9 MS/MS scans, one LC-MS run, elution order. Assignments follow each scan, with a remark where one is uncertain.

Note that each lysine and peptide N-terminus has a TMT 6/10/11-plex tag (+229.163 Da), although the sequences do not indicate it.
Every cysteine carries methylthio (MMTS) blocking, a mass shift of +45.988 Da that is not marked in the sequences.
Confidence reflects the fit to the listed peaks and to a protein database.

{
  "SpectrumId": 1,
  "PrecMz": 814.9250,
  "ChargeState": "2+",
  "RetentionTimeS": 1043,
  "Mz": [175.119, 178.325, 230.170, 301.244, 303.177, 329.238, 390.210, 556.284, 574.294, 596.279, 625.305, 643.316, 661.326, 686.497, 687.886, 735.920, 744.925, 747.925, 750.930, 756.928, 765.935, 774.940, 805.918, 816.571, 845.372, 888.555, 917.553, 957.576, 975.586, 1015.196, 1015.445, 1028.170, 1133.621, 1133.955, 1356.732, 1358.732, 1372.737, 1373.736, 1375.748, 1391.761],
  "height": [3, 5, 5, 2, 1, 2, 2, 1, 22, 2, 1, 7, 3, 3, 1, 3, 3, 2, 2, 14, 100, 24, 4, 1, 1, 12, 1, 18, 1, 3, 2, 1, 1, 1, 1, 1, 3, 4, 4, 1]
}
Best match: VKSDS[Phospho]PSSQR
ID confidence: high
Other possibilities: VKSDSPS[Phospho]SQR - very low
Positional isomers that this scan does not fully resolve.
Molecular formula: C59[13C]8H116N17[15N]2O25P
Protein's organism: Mus musculus
Stretches of unproven order: S3-D4, P6-S7
Peak annotations for the first candidate: 175.12 -> y(1), 230.17 -> whole tag, 301.24 -> a(1), 303.18 -> y(2), 329.24 -> b(1), 390.21 -> y(3), 556.28 -> y(5)-H2O, 574.29 -> y(5), 643.32 -> y(6)-H3PO4, 686.50 -> b(2), 765.94 -> prec-H3PO4^2, 805.92 -> prec-H2O^2, 845.37 -> y(8)-H3PO4, 888.56 -> b(4), 957.58 -> b(5)-H3PO4

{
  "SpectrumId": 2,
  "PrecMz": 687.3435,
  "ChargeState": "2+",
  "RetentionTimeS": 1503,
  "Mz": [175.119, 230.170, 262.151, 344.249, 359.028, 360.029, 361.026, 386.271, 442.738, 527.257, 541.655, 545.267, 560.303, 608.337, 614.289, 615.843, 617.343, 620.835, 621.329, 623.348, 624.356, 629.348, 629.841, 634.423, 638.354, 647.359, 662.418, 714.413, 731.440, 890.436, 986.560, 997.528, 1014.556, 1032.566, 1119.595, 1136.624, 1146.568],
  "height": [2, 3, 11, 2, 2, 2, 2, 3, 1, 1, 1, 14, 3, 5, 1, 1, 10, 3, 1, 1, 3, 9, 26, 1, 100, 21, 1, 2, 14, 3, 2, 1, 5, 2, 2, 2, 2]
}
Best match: RYLS[Phospho]PGESR
ID confidence: very high
Other possibilities: n/a
Molecular formula: C53[13C]4H94N16[15N]O20P
Protein's organism: Mus musculus
Stretches of unproven order: Y2-L3, P5-E7
Peak annotations: 175.12 -> y(1), 230.17 -> whole tag, 262.15 -> y(2), 386.27 -> b(1), 527.26 -> y(5)-H2O, 545.27 -> y(5), 614.29 -> y(6)-H3PO4, 634.42 -> a(3), 638.35 -> prec-H3PO4^2, 662.42 -> b(3), 731.44 -> b(4)-H3PO4, 890.44 -> y(8)-H3PO4, 1014.56 -> b(7)-H3PO4

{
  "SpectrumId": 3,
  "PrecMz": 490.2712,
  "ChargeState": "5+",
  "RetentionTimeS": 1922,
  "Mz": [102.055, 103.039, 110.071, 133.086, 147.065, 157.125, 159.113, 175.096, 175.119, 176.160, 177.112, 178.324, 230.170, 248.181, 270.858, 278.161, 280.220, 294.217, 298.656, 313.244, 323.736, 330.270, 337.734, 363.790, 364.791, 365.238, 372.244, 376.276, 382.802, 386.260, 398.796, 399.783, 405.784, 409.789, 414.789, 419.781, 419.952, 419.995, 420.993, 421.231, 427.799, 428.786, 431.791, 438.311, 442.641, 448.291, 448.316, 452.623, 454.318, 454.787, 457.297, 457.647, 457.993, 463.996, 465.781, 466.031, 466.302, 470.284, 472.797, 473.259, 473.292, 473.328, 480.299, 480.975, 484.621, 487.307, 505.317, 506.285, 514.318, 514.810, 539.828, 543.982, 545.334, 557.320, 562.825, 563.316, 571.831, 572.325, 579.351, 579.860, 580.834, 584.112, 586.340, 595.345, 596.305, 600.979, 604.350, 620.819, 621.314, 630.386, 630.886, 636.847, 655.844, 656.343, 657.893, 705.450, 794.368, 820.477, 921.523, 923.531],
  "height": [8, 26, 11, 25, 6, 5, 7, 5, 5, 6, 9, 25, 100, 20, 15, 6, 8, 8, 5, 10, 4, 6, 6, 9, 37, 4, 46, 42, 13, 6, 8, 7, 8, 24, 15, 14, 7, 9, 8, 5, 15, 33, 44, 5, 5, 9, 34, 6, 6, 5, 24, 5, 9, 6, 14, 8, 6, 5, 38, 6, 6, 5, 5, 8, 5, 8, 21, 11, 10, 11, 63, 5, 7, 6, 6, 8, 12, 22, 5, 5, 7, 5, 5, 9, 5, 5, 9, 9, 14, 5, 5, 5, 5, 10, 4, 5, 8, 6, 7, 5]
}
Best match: KSS[Phospho]LGNDETDKEK
ID confidence: high
Other possibilities: n/a
Molecular formula: C90[13C]16H180N21[15N]4O37P
Protein's organism: Mus musculus
Stretches of unproven order: L4-G5, N6-D7, T9-D10
Peak annotations: 102.06 -> imm(E), 230.17 -> whole tag, 294.22 -> b(1)^2, 337.73 -> b(2)^2, 372.24 -> b(3)-H3PO4^2, 376.28 -> y(1), 421.23 -> b(3)^2, 428.79 -> b(4)-H3PO4^2, 431.79 -> y(3)^2, 457.30 -> b(5)-H3PO4^2, 480.30 -> y(4)-H2O^2, 487.31 -> y(2)-H2O, 505.32 -> y(2), 506.29 -> b(5)^2, 514.32 -> b(6)-H3PO4^2, 539.83 -> y(5)^2, 571.83 -> b(7)-H3PO4^2, 595.35 -> y(6)-H2O^2, 604.35 -> y(6)^2, 620.82 -> b(7)^2

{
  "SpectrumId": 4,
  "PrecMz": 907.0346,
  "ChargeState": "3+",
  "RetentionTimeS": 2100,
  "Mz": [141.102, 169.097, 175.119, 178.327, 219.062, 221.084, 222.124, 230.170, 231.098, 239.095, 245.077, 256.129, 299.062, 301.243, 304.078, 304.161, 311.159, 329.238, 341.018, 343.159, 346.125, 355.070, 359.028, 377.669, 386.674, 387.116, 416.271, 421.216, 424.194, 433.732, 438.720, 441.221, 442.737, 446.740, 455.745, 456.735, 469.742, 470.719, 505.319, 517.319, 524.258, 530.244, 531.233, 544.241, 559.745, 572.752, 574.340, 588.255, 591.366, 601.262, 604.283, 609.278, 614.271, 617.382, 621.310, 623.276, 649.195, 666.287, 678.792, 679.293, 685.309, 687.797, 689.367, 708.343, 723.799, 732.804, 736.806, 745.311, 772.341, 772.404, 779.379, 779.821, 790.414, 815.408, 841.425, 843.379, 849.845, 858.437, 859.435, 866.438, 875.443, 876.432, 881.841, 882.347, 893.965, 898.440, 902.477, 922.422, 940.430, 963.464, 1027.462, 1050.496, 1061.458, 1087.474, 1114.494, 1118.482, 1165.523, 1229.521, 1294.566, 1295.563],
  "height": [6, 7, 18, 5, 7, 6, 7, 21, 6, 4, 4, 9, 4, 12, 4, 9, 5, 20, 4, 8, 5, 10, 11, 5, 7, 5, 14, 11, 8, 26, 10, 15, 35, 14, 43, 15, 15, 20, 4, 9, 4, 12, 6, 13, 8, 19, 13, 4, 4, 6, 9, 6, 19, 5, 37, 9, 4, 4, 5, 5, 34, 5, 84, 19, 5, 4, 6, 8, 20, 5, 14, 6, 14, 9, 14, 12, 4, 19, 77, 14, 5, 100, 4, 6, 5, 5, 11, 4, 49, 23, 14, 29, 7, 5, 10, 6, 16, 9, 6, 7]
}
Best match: VSTGDTS[Phospho]PCGTEDSSPASPM[Oxidation]HER
ID confidence: very high
Other possibilities: n/a
Molecular formula: C101[13C]4H169N29[15N]O46PS3
Stretches of unproven order: P8-E12
Peak annotations: 175.12 -> y(1), 230.17 -> whole tag, 256.13 -> internal SPA, 301.24 -> a(1), 304.08 -> internal PCG, 304.16 -> y(2), 311.16 -> y(5)-CH4SO^2, 329.24 -> b(1), 343.16 -> y(5)^2, 346.13 -> internal TED, 377.67 -> y(6)-H2O^2, 386.67 -> y(6)^2, 416.27 -> b(2), 424.19 -> y(3)-NH3, 438.72 -> y(8)-CH4SO^2, 441.22 -> y(3), 470.72 -> y(8)^2, 517.32 -> b(3), 524.26 -> y(4)-CH4SO, 574.34 -> b(4), 588.26 -> y(4), 621.31 -> y(5)-CH4SO, 649.20 -> internal PCGTED, 685.31 -> y(5), 689.37 -> b(5), 708.34 -> y(6)-CH4SO, 772.34 -> y(6), 772.40 -> b(6)-H2O, 779.38 -> y(7)-CH4SO, 790.41 -> b(6), 843.38 -> y(7), 849.85 -> y(16)-CH4SO^2, 859.44 -> b(7)-H3PO4, 876.43 -> y(8)-CH4SO, 881.84 -> y(16)^2, 882.35 -> y(16)^2+i, 922.42 -> y(8)-H2O, 940.43 -> y(8), 963.46 -> y(9)-CH4SO, 1027.46 -> y(9), 1050.50 -> y(10)-CH4SO, 1114.49 -> y(10), 1165.52 -> y(11)-CH4SO, 1229.52 -> y(11), 1294.57 -> y(12)-CH4SO, 1295.56 -> y(12)-CH4SO+i

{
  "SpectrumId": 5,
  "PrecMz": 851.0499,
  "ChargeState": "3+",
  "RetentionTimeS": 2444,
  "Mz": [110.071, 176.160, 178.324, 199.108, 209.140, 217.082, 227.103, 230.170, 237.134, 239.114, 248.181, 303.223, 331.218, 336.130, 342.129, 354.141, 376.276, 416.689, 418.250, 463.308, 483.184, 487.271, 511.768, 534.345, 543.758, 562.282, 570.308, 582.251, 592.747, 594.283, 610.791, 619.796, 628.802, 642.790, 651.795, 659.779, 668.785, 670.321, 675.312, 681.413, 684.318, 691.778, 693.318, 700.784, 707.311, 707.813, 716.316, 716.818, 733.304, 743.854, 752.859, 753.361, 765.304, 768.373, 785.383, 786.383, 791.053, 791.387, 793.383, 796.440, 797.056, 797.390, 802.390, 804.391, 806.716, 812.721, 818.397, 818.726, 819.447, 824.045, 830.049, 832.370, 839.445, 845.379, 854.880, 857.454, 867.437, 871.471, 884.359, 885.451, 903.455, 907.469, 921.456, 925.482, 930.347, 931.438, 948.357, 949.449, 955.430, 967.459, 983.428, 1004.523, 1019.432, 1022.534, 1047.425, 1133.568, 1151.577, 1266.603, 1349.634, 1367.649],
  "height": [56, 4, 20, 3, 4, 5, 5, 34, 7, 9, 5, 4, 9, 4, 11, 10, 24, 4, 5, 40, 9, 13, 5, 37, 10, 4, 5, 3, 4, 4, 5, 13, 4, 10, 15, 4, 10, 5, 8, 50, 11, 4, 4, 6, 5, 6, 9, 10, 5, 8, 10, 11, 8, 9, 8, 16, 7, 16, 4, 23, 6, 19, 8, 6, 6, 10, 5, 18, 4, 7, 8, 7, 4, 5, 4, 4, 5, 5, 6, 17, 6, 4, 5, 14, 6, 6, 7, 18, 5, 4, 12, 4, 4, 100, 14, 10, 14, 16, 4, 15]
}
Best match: TSS[Phospho]M[Oxidation]SEVHTDEPEDFASK
ID confidence: high
Other possibilities: TSSM[Oxidation]S[Phospho]EVHTDEPEDFASK - very low
Positional isomers that this scan does not fully resolve.
Molecular formula: C98[13C]8H166N23[15N]2O43PS
Protein's organism: Mus musculus
Stretches of unproven order: S3-E6
Peak annotations for the first candidate: 110.07 -> imm(H), 199.11 -> internal EP-CO, 209.14 -> internal VH-CO, 217.08 -> internal SE, 227.10 -> internal EP, 230.17 -> whole tag, 237.13 -> internal VH, 239.11 -> internal HT, 303.22 -> a(1), 331.22 -> b(1), 336.13 -> internal HTD-H2O, 342.13 -> internal DEP, 354.14 -> internal HTD, 376.28 -> y(1), 418.25 -> b(2), 463.31 -> y(2), 483.18 -> internal HTDE, 487.27 -> b(3)-H3PO4, 511.77 -> y(7)^2, 534.35 -> y(3), 543.76 -> b(8)-H3PO4^2, 592.75 -> b(8)^2, 594.28 -> b(9)-H3PO4^2, 651.80 -> b(10)-H3PO4^2, 681.41 -> y(4), 691.78 -> b(10)-H2O^2, 700.78 -> b(10)^2, 716.32 -> b(11)-H3PO4^2, 716.82 -> b(11)-H3PO4^2+i, 743.85 -> y(11)-H2O^2, 752.86 -> y(11)^2, 753.36 -> y(11)^2+i, 765.30 -> b(11)^2, 793.38 -> y(12)-H2O^2, 796.44 -> y(5), 802.39 -> y(12)^2, 818.40 -> prec-H3PO4^3, 845.38 -> prec-NH3^3, 884.36 -> b(6)-CH4SO, 907.47 -> y(6)-H2O, 925.48 -> y(6), 930.35 -> b(6)-H2O, 948.36 -> b(6), 949.45 -> b(7)-H3PO4, 983.43 -> b(7)-CH4SO, 1004.52 -> y(7)-H2O, 1019.43 -> a(7), 1022.53 -> y(7), 1047.43 -> b(7), 1133.57 -> y(8)-H2O, 1151.58 -> y(8), 1266.60 -> y(9), 1349.63 -> y(10)-H2O, 1367.65 -> y(10)

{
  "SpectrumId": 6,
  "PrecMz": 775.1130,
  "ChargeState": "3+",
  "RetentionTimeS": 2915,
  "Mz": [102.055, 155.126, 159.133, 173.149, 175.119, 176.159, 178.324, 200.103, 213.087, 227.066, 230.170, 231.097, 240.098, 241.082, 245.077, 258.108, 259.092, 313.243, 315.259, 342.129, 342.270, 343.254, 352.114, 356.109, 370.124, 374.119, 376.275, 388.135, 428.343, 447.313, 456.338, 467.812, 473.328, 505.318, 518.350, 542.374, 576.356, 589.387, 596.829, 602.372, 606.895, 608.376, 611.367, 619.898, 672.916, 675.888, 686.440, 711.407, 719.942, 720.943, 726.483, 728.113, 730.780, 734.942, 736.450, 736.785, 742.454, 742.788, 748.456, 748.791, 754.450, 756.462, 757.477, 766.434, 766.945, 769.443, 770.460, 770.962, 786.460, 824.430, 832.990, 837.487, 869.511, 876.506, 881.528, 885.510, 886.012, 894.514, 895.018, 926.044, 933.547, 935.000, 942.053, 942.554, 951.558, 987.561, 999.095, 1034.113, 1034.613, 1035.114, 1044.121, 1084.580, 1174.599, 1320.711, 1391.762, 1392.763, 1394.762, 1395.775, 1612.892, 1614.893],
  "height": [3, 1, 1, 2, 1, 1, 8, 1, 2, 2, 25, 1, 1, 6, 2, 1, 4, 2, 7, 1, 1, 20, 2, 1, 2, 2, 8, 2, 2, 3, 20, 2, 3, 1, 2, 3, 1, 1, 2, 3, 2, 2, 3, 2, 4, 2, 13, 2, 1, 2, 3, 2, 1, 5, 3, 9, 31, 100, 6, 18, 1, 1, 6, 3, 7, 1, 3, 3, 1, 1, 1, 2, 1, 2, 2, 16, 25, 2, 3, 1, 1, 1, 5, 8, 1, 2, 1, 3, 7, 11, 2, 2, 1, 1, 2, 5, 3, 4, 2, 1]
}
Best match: IIPTS[Phospho]ASKTEAPAAAK
ID confidence: low
Other possibilities: IIPTSAS[Phospho]KTEAPAAAK - very low; IIPT[Phospho]SASKTEAPAAAK - very low
Positional isomers that this scan does not fully resolve.
Protein's organism: Mus musculus
Peak annotations for the first candidate: 102.06 -> imm(E), 230.17 -> whole tag, 315.26 -> a(1), 343.25 -> b(1), 376.28 -> y(1), 428.34 -> a(2), 447.31 -> y(2), 456.34 -> b(2), 518.35 -> y(3), 589.39 -> y(4), 619.90 -> b(8)-H3PO4^2, 672.92 -> y(9)^2, 686.44 -> y(5), 734.94 -> b(10)-H3PO4^2, 742.45 -> prec-H3PO4^3, 757.48 -> y(6), 769.44 -> prec-NH3^3, 770.46 -> b(11)-H3PO4^2, 770.96 -> b(11)-H3PO4^2+i, 786.46 -> y(12)-H3PO4^2, 881.53 -> b(7)-H3PO4, 885.51 -> y(14)-H3PO4^2, 886.01 -> y(14)-H3PO4^2+i, 942.05 -> y(15)-H3PO4^2, 942.55 -> y(15)-H3PO4^2+i, 987.56 -> y(8)

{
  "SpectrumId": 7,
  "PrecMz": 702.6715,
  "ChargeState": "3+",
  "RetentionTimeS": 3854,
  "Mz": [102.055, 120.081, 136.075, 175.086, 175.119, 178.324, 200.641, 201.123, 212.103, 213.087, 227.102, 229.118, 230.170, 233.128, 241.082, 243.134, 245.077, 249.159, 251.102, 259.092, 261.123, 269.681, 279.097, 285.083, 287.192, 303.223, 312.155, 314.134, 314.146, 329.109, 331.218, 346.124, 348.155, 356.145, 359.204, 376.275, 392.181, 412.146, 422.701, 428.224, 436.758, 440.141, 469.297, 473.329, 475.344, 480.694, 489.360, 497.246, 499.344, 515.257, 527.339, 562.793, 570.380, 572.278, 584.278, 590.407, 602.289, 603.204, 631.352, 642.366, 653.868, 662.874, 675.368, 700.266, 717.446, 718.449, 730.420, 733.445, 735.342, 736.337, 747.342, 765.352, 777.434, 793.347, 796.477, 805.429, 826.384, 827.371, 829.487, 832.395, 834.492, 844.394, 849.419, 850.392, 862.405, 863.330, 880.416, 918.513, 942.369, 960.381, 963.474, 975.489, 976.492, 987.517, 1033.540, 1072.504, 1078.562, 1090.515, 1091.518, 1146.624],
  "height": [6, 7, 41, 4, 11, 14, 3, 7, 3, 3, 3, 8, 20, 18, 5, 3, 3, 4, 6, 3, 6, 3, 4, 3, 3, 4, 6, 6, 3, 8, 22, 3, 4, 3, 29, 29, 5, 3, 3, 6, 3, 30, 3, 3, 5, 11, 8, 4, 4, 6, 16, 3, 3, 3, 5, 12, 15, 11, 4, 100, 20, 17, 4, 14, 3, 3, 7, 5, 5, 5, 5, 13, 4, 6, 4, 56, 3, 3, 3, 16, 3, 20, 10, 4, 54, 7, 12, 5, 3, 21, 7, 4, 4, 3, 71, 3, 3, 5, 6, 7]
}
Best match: TPVDYIDLPYSSS[Phospho]PSR
ID confidence: high
Other possibilities: n/a
Molecular formula: C88[13C]4H142N20[15N]O33P
Protein's organism: Mus musculus
Stretches of unproven order: P2-V3, S11-S13, P14-S15
Peak annotations: 136.08 -> imm(Y), 175.12 -> y(1), 201.12 -> internal ID-CO, 229.12 -> internal ID, 230.17 -> whole tag, 233.13 -> internal PY-CO, 251.10 -> internal YS, 261.12 -> internal PY, 279.10 -> internal DY, 303.22 -> a(1), 312.16 -> internal PVD, 331.22 -> b(1), 348.16 -> internal PYS, 359.20 -> y(3), 392.18 -> internal DYI, 428.22 -> y(4)-H3PO4, 480.69 -> y(8)^2, 499.34 -> a(3), 515.26 -> y(5)-H3PO4, 527.34 -> b(3), 602.29 -> y(6)-H3PO4, 642.37 -> b(4), 700.27 -> y(6), 765.35 -> y(7)-H3PO4, 777.43 -> a(5), 805.43 -> b(5), 862.41 -> y(8)-H3PO4, 863.33 -> y(7), 918.51 -> b(6), 942.37 -> y(8)-H2O, 960.38 -> y(8), 975.49 -> y(9)-H3PO4, 976.49 -> y(9)-H3PO4+i, 1033.54 -> b(7), 1090.52 -> y(10)-H3PO4, 1091.52 -> y(10)-H3PO4+i, 1146.62 -> b(8)

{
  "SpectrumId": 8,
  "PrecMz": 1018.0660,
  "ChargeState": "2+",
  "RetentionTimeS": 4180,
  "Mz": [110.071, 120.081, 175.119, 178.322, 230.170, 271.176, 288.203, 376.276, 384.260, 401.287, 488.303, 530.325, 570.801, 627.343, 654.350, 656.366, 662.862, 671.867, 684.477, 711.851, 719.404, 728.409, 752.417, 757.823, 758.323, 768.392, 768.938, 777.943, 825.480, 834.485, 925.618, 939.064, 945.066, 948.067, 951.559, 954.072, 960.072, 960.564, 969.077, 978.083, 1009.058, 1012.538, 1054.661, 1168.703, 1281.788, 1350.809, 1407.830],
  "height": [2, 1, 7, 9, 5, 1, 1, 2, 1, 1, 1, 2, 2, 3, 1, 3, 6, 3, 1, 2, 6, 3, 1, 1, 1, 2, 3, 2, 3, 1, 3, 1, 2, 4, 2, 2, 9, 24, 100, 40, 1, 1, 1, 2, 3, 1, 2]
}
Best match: GSRGS[Phospho]LNEQIALVLIR
ID confidence: very high
Other possibilities: n/a
Molecular formula: C82[13C]4H153N25[15N]O28P
Protein's organism: Mus musculus
Stretches of unproven order: G1-R3, G4-S5, Q9-I10
Peak annotations: 175.12 -> y(1), 230.17 -> whole tag, 271.18 -> y(2)-NH3, 288.20 -> y(2), 384.26 -> y(3)-NH3, 401.29 -> y(3), 530.33 -> b(3), 570.80 -> b(9)-H3PO4^2, 627.34 -> b(10)-H3PO4^2, 656.37 -> b(5)-H3PO4, 662.86 -> b(11)-H3PO4^2, 684.48 -> y(6), 711.85 -> b(11)^2, 719.40 -> b(12)-H3PO4^2, 768.39 -> b(12)^2, 768.94 -> b(13)-H3PO4^2, 825.48 -> b(14)-H3PO4^2, 925.62 -> y(8), 969.08 -> prec-H3PO4^2, 1009.06 -> prec-H2O^2, 1012.54 -> b(8)-H3PO4, 1054.66 -> y(9), 1168.70 -> y(10), 1281.79 -> y(11), 1350.81 -> y(12)-H3PO4, 1407.83 -> y(13)-H3PO4

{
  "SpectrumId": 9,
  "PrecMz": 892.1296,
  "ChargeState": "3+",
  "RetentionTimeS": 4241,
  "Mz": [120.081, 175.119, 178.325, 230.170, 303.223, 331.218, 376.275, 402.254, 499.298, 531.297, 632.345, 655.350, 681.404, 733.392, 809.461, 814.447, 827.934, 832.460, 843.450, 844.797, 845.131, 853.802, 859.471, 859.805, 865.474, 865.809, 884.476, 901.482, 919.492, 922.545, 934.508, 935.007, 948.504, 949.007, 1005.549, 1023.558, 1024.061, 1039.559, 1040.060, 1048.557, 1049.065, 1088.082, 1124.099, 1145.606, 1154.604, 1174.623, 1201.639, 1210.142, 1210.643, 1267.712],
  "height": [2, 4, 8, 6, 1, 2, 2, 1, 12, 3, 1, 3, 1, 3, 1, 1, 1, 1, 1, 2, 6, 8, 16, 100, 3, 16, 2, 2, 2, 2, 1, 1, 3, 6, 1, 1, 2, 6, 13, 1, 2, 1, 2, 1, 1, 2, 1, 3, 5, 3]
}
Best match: TAETTVSFSRPTFLQLS[Phospho]PGGLR
ID confidence: very high
Other possibilities: n/a
Molecular formula: C113[13C]4H190N30[15N]O38P
Protein's organism: Mus musculus
Stretches of unproven order: F8-R10, P11-F13, L16-S17, P18-L21
Peak annotations: 120.08 -> imm(F), 175.12 -> y(1), 230.17 -> whole tag, 303.22 -> a(1), 331.22 -> b(1), 402.25 -> b(2), 499.30 -> y(5), 531.30 -> b(3), 632.35 -> b(4), 655.35 -> b(10)^2, 681.40 -> y(7)-H3PO4, 733.39 -> b(5), 809.46 -> y(8)-H3PO4, 814.45 -> b(6)-H2O, 827.93 -> b(13)^2, 832.46 -> b(6), 859.47 -> prec-H3PO4^3, 884.48 -> b(14)^2, 901.48 -> b(7)-H2O, 919.49 -> b(7), 922.55 -> y(9)-H3PO4, 948.50 -> b(15)^2, 949.01 -> b(15)^2+i, 1023.56 -> y(19)-H3PO4^2, 1024.06 -> y(19)-H3PO4^2+i, 1039.56 -> b(17)-H3PO4^2, 1040.06 -> b(17)-H3PO4^2+i, 1048.56 -> b(8)-H2O, 1088.08 -> b(18)-H3PO4^2, 1201.64 -> b(21)-H3PO4^2, 1267.71 -> y(12)-H3PO4

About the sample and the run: Species: Mus musculus. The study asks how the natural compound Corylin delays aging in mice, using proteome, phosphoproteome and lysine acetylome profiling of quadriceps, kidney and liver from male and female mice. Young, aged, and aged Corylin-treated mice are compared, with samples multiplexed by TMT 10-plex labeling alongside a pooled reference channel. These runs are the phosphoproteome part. Conditions of this sample: strain: C57BL/6J; material: quadriceps muscle; extract: TiO2 phosphopeptide enrichment (acetyl-lysine flow-through); sex: male; mixed groups: young, aged, aged + Corylin, pooled reference. The peptides come from proteins digested with trypsin. Instrument of acquisition: Orbitrap Fusion Lumos.